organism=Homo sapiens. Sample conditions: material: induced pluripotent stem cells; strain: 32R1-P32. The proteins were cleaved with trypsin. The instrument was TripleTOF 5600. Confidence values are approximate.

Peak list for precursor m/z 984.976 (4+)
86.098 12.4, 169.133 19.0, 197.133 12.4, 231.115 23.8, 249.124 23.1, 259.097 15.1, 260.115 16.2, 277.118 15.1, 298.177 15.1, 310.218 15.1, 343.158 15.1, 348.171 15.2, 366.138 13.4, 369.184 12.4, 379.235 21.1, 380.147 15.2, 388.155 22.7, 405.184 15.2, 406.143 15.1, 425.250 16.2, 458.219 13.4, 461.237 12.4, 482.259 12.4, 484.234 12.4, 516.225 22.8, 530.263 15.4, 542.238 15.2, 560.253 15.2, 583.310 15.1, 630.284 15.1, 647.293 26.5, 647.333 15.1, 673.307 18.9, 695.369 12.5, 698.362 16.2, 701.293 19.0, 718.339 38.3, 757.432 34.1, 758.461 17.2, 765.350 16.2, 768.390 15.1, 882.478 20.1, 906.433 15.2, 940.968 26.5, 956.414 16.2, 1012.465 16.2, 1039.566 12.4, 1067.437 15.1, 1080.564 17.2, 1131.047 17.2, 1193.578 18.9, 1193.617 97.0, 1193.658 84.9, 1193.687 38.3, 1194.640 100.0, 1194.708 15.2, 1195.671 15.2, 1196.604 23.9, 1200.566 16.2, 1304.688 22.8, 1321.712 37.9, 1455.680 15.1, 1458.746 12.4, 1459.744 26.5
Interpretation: EFEQLAPVLDGFSLMTYDYSTAHQPGPNAPLSWVR
Estimated probability: 90%
Modified residues: none
Monoisotopic mass: 3935.8829 Da
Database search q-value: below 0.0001
Taxon: Homo sapiens
Measured neutral mass: 3935.875 Da
Order not fixed by the main ion series: E1-F2, E3-L5, P7-L9, D10-D18, Y19-A22, P25-G26, P27-A29, P30-R35
Identified fragments: 757.432 -> y6; 1039.566 -> y9; 1193.658 -> y11; 1321.712 -> y12; 1458.746 -> y13; 940.968 -> y17²⁺; 1455.680 -> y26²⁺; 277.118 -> b2; 647.293 -> b5; 718.339 -> b6; 530.263 -> y4-NH3; 1304.688 -> y12-NH3; 388.155 -> b3-H2O; 630.284 -> b5-NH3; 249.124 -> a2; 298.177 -> int PLS; 380.147 -> int TYD; 482.259 -> int PVLDG; 86.098 -> immonium L/I